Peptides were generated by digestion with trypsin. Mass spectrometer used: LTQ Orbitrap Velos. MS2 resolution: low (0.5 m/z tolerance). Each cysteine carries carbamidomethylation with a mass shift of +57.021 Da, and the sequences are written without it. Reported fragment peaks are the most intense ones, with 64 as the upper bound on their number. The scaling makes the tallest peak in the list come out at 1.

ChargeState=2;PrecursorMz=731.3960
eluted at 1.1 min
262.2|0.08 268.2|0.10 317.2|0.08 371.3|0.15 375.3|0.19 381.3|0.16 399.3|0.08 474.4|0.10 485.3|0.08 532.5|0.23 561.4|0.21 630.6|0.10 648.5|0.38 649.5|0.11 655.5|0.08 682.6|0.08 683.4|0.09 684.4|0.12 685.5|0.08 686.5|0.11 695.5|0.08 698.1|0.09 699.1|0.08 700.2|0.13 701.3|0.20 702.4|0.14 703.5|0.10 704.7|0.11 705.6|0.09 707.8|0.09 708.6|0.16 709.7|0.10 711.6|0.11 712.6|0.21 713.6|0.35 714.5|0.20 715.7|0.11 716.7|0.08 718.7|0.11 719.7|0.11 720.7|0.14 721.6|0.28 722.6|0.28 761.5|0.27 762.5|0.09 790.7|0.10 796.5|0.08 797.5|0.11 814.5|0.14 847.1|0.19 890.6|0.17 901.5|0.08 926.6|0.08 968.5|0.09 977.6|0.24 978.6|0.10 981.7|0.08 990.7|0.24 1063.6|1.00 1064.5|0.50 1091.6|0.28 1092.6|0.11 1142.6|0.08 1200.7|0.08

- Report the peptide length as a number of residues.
  The peptide has 14 residues.

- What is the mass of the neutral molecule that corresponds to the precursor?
  With 1.00728 as the proton mass, (m/z − 1.00728) × 2 = 1460.777 Da.

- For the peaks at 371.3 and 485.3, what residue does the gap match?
  The distance between the peaks is 114.0, which fits the residue mass of asparagine (N), 114.0.

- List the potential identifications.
  GTVLNSEISSVISR - 0.99

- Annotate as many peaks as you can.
  - y6, 648.5
- precursor-H2O++, 722.6
- y10, 1091.6
- y7, 761.5
- y9, 977.6
- y5, 561.4
- y3, 375.3
- y8, 890.6
- y7++, 381.3
- b4, 371.3
- b8, 814.5
- b7-NH3, 684.4
- y10 13C, 1092.6
- y6 13C, 649.5
- b8-NH3, 797.5
- y9 13C, 978.6
- y4, 474.4
- y7 13C, 762.5
- b7-H2O, 683.4
- b8-H2O, 796.5
- y2, 262.2
- b12, 1200.7
- b5, 485.3
- b9, 901.5

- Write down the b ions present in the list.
  b4, b5, b8, b9 and b12.

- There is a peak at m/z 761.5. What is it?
  The ion y7 gives the peak at m/z 761.5; it corresponds to the last 7 residues (ISSVISR), charge 1+.

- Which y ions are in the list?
  y2, y3, y4, y5, y6, y7, y8, y9 and y10.